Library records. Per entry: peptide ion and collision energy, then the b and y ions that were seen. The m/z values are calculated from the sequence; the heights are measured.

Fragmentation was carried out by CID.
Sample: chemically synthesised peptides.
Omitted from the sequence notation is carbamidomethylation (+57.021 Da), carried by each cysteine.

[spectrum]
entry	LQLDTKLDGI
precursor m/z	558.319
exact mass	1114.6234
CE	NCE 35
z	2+
• 189.123(5) <y2>
• 242.150(30) <b2>
• 304.150(1) <y3>
• 355.234(9) <b3>
• 381.206(1) <y7 2+>
• 406.747(2) <b7 2+>
• 417.234(4) <y4>
• 437.748(4) <y8 2+>
• 464.261(17) <b8 2+>
• 470.261(9) <b4>
• 492.772(67) <b9 2+>
• 501.777(22) <y9 2+>
• 545.329(6) <y5>
• 571.309(3) <b5>
• 646.377(10) <y6>
• 699.404(4) <b6>
• 761.404(25) <y7>
• 812.488(9) <b7>
• 874.488(100) <y8>
• 927.515(9) <b8>
• 984.536(10) <b9>
• 1002.547(2) <y9>

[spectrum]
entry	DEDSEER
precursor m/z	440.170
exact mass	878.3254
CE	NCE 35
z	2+
• 175.119(8) <y1>
• 245.077(44) <b2>
• 304.162(9) <y2>
• 360.104(14) <b3>
• 382.656(2) <y6 2+>
• 433.204(8) <y3>
• 447.136(2) <b4>
• 520.236(23) <y4>
• 576.178(3) <b5>
• 635.263(100) <y5>
• 705.221(2) <b6>

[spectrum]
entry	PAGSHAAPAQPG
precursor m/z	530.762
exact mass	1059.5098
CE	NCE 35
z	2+
• 173.092(27) <y2>
• 296.646(2) <b7 2+>
• 380.690(1) <b9 2+>
• 444.720(26) <b10 2+>
• 450.210(3) <b5>
• 469.241(18) <y5>
• 482.236(1) <y11 2+>
• 493.246(6) <b11 2+>
• 521.247(24) <b6>
• 540.278(2) <y6>
• 592.284(18) <b7>
• 760.374(4) <b9>
• 888.432(100) <b10>

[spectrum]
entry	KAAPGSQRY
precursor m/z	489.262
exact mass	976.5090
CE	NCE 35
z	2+
• 182.081(5) <y1>
• 200.139(6) <b2>
• 271.176(20) <b3>
• 354.177(17) <y6 2+>
• 368.229(1) <b4>
• 389.696(20) <y7 2+>
• 398.725(11) <b8 2+>
• 466.241(3) <y3>
• 553.273(2) <y4>
• 610.294(7) <y5>
• 707.347(100) <y6>
• 778.384(41) <y7>
• 849.421(48) <y8>

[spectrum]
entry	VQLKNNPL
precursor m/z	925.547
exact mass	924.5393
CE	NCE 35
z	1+
• 341.218(7) <b3>
• 457.241(3) <y4>
• 469.313(4) <b4>
• 583.356(26) <b5>
• 585.336(19) <y5>
• 697.399(100) <b6>
• 698.420(60) <y6>
• 794.452(13) <b7>
• 826.478(2) <y7>

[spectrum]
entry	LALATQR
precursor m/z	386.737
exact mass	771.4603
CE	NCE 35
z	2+
• 175.119(2) <y1>
• 185.128(48) <b2>
• 294.677(23) <y5 2+>
• 298.213(17) <b3>
• 303.178(4) <y2>
• 330.195(1) <y6 2+>
• 369.250(19) <b4>
• 404.225(25) <y3>
• 470.297(2) <b5>
• 475.262(40) <y4>
• 588.346(100) <y5>
• 598.356(1) <b6>
• 659.383(8) <y6>

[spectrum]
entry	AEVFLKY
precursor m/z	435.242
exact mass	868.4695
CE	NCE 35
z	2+
• 182.081(48) <y1>
• 201.087(61) <b2>
• 300.155(24) <b3>
• 310.176(12) <y2>
• 335.202(8) <y5 2+>
• 344.705(11) <b6 2+>
• 399.723(1) <y6 2+>
• 423.260(14) <y3>
• 447.224(6) <b4>
• 560.308(38) <b5>
• 570.329(60) <y4>
• 669.397(100) <y5>
• 688.403(61) <b6>
• 798.440(2) <y6>

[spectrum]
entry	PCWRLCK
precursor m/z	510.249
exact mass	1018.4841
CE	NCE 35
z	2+
• 147.113(2) <y1>
• 258.091(30) <b2>
• 300.639(1) <b4 2+>
• 307.143(11) <y2>
• 357.181(2) <b5 2+>
• 381.708(2) <y5 2+>
• 420.228(8) <y3>
• 437.197(31) <b6 2+>
• 444.170(5) <b3>
• 461.723(62) <y6 2+>
• 576.329(12) <y4>
• 600.271(12) <b4>
• 713.355(17) <b5>
• 762.408(100) <y5>
• 873.386(24) <b6>
• 922.439(31) <y6>